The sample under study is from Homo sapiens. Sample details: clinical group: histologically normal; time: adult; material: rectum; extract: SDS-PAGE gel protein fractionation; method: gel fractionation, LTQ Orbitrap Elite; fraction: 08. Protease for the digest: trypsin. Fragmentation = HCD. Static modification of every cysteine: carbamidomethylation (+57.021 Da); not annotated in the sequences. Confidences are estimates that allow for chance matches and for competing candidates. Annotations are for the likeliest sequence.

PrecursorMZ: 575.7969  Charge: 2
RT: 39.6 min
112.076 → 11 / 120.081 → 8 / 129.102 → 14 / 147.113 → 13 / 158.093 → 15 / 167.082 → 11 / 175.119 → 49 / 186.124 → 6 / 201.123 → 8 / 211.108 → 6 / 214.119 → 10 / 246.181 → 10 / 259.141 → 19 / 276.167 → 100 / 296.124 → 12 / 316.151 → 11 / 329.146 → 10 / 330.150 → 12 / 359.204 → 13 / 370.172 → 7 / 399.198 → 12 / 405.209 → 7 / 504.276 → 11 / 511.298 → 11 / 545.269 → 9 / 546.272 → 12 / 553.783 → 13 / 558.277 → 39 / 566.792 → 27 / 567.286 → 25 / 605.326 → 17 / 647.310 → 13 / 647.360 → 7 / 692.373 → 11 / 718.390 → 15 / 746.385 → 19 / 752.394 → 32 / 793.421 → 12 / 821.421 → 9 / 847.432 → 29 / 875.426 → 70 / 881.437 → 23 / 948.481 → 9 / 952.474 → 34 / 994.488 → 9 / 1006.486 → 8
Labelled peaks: 120.081 is immonium F; 158.093 is y(1)-NH3; 175.119 is y(1); 201.123 is internal-TV; 259.141 is y(2)-NH3; 276.167 is y(2); 399.198 is b(3); 405.209 is y(3); 504.276 is y(4); 546.272 is b(4); 566.792 is precursor-H2O²⁺; 567.286 is precursor-NH3²⁺; 605.326 is y(5); 647.310 is b(5); 718.390 is a(6); 746.385 is b(6); 752.394 is y(6); 847.432 is a(7); 875.426 is b(7); 881.437 is y(7); 952.474 is y(8)
Best candidate: (ac)-RAEFTVETR - 0.99
Modified residues: acetylation on the N-terminus | Calculated monoisotopic mass: 1149.5778 Da | Matched intensity: 66% | Protein: Filamin-A (FLNA, P21333) | Residues: 301-309 | Precursor neutral mass: 1149.579 Da | Stretches of unproven order: none